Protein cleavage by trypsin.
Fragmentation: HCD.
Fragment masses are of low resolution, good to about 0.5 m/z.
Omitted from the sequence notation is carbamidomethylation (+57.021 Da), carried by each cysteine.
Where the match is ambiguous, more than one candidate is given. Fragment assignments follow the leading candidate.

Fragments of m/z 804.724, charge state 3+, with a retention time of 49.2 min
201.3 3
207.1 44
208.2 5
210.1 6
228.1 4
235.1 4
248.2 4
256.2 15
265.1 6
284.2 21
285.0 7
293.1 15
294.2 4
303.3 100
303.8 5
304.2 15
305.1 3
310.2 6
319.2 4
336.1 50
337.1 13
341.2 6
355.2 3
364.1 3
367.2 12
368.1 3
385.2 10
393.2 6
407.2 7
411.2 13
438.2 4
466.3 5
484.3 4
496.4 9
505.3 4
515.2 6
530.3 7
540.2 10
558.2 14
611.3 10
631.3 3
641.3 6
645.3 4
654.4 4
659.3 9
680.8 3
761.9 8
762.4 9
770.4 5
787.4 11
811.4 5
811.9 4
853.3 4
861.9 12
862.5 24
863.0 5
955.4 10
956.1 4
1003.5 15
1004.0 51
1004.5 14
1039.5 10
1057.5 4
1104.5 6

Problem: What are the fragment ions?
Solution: 303.3: y_2 +KR; 515.2: y_4 +PD; 770.4: y_6 +VR; 761.9: y_12²⁺; 811.4: y_13²⁺ +V; 861.9: y_14²⁺ +T; 955.4: y_15²⁺ +W; 1003.5: y_16²⁺ +P; 1039.5: y_17²⁺ +A; 207.1: b_1 +(+43.01)-Y; 336.1: b_2 +E; 407.2: b_3 +A; 654.4: y_5-NH3

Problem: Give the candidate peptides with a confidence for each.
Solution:
1) (+43.01)-YEAPWTVYAMNWSVRPDKR (prob. 0.85)

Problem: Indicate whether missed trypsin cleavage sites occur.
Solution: Missed sites: 1, after K18.